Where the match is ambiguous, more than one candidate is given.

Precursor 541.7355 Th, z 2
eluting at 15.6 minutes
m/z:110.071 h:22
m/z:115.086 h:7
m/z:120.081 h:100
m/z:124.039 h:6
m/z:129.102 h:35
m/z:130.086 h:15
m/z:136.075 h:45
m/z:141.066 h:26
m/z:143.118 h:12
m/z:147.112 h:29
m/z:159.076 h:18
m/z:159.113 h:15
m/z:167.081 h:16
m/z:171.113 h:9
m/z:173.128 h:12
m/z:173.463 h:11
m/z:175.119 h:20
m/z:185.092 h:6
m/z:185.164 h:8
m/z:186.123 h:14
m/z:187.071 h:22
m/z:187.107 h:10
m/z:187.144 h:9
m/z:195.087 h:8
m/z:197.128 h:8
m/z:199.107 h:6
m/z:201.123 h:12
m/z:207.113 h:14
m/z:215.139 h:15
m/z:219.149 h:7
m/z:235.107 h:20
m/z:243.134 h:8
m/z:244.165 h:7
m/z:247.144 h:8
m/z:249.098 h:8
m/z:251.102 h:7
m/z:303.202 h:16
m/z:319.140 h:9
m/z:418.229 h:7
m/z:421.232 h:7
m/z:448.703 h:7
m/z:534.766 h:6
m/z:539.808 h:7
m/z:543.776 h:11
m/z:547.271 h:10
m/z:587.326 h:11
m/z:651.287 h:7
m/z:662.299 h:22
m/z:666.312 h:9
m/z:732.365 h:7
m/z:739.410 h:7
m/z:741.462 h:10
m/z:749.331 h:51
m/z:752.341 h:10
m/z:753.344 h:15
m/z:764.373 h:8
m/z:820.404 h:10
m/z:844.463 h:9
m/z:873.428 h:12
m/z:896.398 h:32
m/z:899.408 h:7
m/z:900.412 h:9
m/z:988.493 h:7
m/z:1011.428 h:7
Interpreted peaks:
y_1 +K: 147.112
y_3 +GV: 303.202
y_4 +D: 418.229
y_5 +E: 547.271
y_6 +D: 662.299
y_7 +S: 749.331
y_8 +F: 896.398
y_8²⁺: 448.703
y_9 +D: 1011.428
b_2 +AD: 187.071
y_1-H2O: 129.102
y_1-NH3: 130.086
a_2: 159.076
imm F: 120.081
Best match: ADFSDEDGVK - 0.99
Formula: C45H67N11O20
Theoretical neutral mass: 1081.4564 Da
Matched intensity: 40%
Cleavages seen: 8 of 9
Precursor neutral mass: 1081.456 Da
Order taken from the database: G8-V9

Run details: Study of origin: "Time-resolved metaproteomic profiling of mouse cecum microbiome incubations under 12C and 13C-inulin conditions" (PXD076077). Digestion was done with trypsin. Instrument: Orbitrap Fusion, HCD.